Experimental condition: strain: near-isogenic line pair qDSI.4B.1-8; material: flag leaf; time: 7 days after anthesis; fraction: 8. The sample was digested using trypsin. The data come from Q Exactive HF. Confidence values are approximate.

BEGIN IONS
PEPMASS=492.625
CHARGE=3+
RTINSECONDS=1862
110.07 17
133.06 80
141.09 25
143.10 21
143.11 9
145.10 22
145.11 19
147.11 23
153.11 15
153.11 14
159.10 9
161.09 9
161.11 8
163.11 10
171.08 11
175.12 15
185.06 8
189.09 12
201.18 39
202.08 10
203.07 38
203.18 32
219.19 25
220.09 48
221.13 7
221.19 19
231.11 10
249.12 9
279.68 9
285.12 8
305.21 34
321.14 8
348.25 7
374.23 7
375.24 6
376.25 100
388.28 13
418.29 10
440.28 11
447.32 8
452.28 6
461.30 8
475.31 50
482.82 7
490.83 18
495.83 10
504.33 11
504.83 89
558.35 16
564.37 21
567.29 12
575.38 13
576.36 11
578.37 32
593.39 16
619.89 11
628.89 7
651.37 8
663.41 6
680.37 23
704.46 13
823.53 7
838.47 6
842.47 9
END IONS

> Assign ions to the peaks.
133.06  y(1)
161.09  int. TS-CO
171.08  int. TS-H2O
189.09  int. TS
202.08  y(2)-H2O
203.07  y(2)-NH3
220.09  y(2)
221.13  int. FT-CO
231.11  int. FT-H2O
249.12  int. FT
321.14  y(3)
348.25  a(1)
376.25  b(1)
447.32  a(2)
475.31  b(2)
495.83  b(4)-H2O++
504.83  b(4)++
558.35  b(3)-H2O
576.36  b(3)
578.37  b(5)++
619.89  b(6)-H2O++
628.89  b(6)++
663.41  b(7)-H2O++

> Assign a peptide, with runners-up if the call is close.
1) (itraq8)-AVTK(itraq8)FTSN - very strong, 99%

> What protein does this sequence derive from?
Histone H2B (LOC123092567, A0A3B6IS67), residues 142 to 149; it is shared, with other genes numbering 2.

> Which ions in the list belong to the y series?
y1, y2 and y3.

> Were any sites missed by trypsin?
After K4; 1 in total.